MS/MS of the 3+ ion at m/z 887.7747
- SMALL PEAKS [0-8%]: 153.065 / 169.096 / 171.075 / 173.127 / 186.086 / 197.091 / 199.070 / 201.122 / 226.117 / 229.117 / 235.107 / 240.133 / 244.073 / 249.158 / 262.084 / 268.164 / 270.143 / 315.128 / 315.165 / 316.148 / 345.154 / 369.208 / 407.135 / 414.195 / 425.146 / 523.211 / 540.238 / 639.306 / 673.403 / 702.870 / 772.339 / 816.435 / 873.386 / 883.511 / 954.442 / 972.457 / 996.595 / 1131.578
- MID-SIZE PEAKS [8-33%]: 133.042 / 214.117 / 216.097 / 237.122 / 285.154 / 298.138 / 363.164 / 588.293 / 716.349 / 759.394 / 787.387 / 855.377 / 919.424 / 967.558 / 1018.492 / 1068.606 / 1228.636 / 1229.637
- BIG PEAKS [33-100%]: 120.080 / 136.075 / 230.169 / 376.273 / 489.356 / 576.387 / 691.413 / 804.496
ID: VNAEGSVDTVFSQVC[Carbamidomethyl]TYLDSLK[TMT6plex] - almost certain
Mods: carbamidomethylation on C15 and a TMT 6/10/11-plex tag on K22 | Precursor error: -6.9 ppm | Cleavages seen: 14 of 21 | Order not fixed by the main ion series: V1-N2, G5-D8, F11-V14
Peak identities: imm F = 120.08 | imm C(cam) = 133.04 | imm Y = 136.08 | internal TV-28 = 173.13 | internal NA = 186.09 | b2-17 = 197.09 | internal TV = 201.12 | b2 = 214.12 | internal SQ = 216.10 | internal LD = 229.12 | tag ion = 230.17 | internal FS = 235.11 | internal C[Carbamidomethyl]T-18 = 244.07 | internal C[Carbamidomethyl]T = 262.08 | b3 = 285.15 | internal VDT-18 = 298.14 | internal NAE = 315.13 | internal SQV = 315.17 | internal VDT = 316.15 | internal FSQ-18 = 345.15 | internal FSQ = 363.16 | y1 = 376.27 | internal C[Carbamidomethyl]TY-18 = 407.14 | b4 = 414.20 | internal C[Carbamidomethyl]TY = 425.15 | y2 = 489.36 | b6-18 = 540.24 | y3 = 576.39 | b7-18 = 639.31 | y4-18 = 673.40 | y4 = 691.41 | b8 = 772.34 | y5 = 804.50 | b9-18 = 855.38 | b9 = 873.39 | b10-18 = 954.44 | y6 = 967.56 | b10 = 972.46 | y7 = 1068.61 | y8 = 1228.64 | y8+i = 1229.64

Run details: Enzyme: trypsin. Ion dissociation was performed by HCD.